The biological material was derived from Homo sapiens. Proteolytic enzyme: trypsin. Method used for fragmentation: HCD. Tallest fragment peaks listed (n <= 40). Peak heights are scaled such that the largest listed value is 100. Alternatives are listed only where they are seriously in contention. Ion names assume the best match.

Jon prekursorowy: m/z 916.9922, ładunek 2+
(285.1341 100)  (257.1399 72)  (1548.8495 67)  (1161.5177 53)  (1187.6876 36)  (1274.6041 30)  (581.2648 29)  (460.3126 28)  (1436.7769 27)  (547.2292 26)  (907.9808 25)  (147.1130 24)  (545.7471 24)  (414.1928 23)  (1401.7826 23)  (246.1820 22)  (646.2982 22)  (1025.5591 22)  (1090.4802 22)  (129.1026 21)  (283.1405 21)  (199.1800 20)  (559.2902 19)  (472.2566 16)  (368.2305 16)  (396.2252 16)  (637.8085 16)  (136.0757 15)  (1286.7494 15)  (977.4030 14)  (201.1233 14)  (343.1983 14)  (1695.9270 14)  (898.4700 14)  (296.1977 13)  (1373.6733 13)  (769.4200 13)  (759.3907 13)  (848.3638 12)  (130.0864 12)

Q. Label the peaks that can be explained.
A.
y1+	147.1130
y2+	246.1820
y4+	460.3126
y11+	1187.6876
y12+	1286.7494
y13+	1401.7826
y14+	1548.8495
y15+	1695.9270
b2+	285.1341
b4+	547.2292
b5+	646.2982
b7+	848.3638
b8+	977.4030
b9+	1090.4802
b9++	545.7471
b10+	1161.5177
b10++	581.2648
b11+	1274.6041
b11++	637.8085
b12+	1373.6733
y1-H2O+	129.1026
y1-NH3+	130.0864
b3-H2O+	414.1928
a2+	257.1399
prec-H2O++	907.9808
int(VT)	201.1233

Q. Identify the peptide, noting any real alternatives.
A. HFFN[Deamidated]VSDELALVTIVK (very strong)

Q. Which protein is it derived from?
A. Integrin alpha-1 (ITGA1, P56199), residues 338 to 353.

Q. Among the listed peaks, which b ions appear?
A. b2, b4, b5, b7, b8, b9, b10, b11 and b12.